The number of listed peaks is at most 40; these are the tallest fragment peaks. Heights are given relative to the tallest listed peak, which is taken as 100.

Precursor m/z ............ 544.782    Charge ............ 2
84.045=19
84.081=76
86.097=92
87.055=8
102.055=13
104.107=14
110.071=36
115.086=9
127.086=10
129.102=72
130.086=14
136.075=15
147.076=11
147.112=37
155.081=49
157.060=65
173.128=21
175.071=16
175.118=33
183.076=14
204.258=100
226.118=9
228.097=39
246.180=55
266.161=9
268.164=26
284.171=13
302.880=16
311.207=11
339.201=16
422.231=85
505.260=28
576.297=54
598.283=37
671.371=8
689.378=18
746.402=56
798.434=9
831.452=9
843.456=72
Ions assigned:
- 147.112: y1 +K
- 246.180: y2 +V
- 505.260: y5 +GSD
- 576.297: y6 +A
- 689.378: y7 +I
- 746.402: y8 +G
- 843.456: y9 +P
- 422.231: y9++
- 175.071: b2 +SS
- 129.102: y1-H2O
- 130.086: y1-NH3
- 671.371: y7-H2O
- 157.060: b2-H2O
- 228.097: b3-H2O
- 147.076: a2
- 127.086: internal PG-CO
- 155.081: internal PG
- 226.118: internal APG
- 268.164: internal PGI
- 339.201: internal APGI
- 84.081: K-NH3 immonium
- 86.097: L/I immonium
Top candidate: SSAPGIAGSDVK
P(correct): 99%
Molecular formula: C45H77N13O18
Calculated mass: 1087.5510 Da
Cleavages seen: 8 of 11
Protein match: Ribosome-releasing factor 2, mitochondrial (Gfm2, Q8R2Q4)
Residues: 46-57
Taxon: Mus musculus
Measured neutral mass: 1087.549 Da
Peptide ends: one end was not made by the enzyme
Stretches of unproven order: G8-D10

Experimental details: The specimen is from Mus musculus. Sample conditions: genotype: wild type; treatment: anti-MCCA antibody pull-down. The peptides result from digestion with trypsin. Setup: Q Exactive, HCD.